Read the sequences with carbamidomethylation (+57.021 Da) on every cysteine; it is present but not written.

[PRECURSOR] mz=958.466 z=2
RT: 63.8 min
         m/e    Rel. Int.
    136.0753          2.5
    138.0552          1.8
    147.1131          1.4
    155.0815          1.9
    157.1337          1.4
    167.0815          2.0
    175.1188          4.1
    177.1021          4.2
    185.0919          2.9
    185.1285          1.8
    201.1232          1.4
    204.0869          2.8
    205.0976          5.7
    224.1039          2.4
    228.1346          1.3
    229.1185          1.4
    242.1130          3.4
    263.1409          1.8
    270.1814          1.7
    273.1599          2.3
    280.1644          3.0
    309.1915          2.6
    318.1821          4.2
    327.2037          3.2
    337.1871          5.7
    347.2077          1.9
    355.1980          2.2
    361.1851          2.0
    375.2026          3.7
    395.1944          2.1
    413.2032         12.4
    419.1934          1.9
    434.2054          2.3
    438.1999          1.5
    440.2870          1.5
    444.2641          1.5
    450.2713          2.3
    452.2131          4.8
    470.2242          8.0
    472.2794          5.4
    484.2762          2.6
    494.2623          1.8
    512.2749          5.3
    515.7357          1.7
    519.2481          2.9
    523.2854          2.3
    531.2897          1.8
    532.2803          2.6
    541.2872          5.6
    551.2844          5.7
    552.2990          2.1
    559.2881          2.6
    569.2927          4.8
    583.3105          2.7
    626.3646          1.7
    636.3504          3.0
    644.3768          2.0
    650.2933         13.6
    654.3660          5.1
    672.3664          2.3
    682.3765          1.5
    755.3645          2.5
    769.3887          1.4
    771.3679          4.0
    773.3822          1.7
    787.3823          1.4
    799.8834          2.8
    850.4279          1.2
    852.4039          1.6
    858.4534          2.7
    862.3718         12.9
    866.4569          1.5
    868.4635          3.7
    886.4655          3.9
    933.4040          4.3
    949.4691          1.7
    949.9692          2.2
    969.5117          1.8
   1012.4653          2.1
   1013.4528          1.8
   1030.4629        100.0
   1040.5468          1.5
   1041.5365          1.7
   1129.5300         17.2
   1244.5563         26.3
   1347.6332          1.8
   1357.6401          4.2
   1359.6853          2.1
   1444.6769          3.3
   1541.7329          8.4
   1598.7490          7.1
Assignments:
ion	m/z
y1	175.1188
y3	361.1851
y5	519.2481
y6	650.2933
y8	862.3718
y9	933.4040
y10	1030.4629
y10 2+	515.7357
y11	1129.5300
y12	1244.5563
y13	1357.6401
y14	1444.6769
y15	1541.7329
y15 2+	771.3679
y16	1598.7490
y16 2+	799.8834
b2	205.0976
b3	318.1821
b4	375.2026
b6	559.2881
b7	672.3664
b9	886.4655
b7-H2O	654.3660
b8-H2O	769.3887
b9-H2O	868.4635
a2	177.1021
a4	347.2077
a6	531.2897
a7	644.3768
precursor-H2O 2+	949.4691
int GP	155.0815
int PS-H2O	167.0815
int PS	185.0919
int SI	201.1232
int GPS-H2O	224.1039
int ID	229.1185
int GPS	242.1130
int IGPS	355.1980
int PSID	413.2032
int PSIDV	512.2749
precursor-H2O 2+ isotope	949.9692
Best candidate: GFIGPSIDVPAPDMGTGER (0.99)
Modified residues: none
Elemental formula: C83H130N22O28S
Calculated monoisotopic mass: 1914.9146 Da
Backbone bonds with an ion: 14 of 18
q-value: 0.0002

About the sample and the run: The sample under study is from Psylliodes chrysocephalus. Conditions of this sample: material: whole body, adult females (pool of 4). The protease used was trypsin. Instrument = Q Exactive; fragmentation = HCD.